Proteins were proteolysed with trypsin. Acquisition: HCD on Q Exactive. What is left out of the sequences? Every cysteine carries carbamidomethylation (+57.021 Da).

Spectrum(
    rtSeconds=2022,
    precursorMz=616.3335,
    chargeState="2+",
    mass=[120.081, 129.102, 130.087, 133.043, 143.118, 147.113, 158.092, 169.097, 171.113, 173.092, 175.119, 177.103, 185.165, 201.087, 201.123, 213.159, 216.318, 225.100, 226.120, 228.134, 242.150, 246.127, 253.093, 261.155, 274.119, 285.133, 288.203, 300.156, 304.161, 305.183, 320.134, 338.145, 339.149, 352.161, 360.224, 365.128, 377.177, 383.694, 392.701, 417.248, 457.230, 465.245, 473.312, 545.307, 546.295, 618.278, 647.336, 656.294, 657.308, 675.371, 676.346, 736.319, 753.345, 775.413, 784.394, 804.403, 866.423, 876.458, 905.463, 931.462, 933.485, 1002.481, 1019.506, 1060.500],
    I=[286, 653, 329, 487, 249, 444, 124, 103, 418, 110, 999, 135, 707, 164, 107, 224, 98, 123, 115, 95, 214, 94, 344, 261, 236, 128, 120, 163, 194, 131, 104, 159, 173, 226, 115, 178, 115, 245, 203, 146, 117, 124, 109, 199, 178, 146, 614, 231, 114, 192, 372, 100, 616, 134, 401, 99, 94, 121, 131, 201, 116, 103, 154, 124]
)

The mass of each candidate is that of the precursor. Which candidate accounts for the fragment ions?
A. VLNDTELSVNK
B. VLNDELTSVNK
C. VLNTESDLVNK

C, VLNTESDLVNK. Ion types: b and y; matched: 6 for A, 6 for B and 9 for C.

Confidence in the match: fairly confident
Labelled peaks:
129.102  y1-H2O
130.087  y1-NH3
147.113  y1
185.165  a2
213.159  b2
261.155  y2
360.224  y3
473.312  y4
675.371  y6
804.403  y7
905.463  y8
1002.481  y9-NH3
1019.506  y9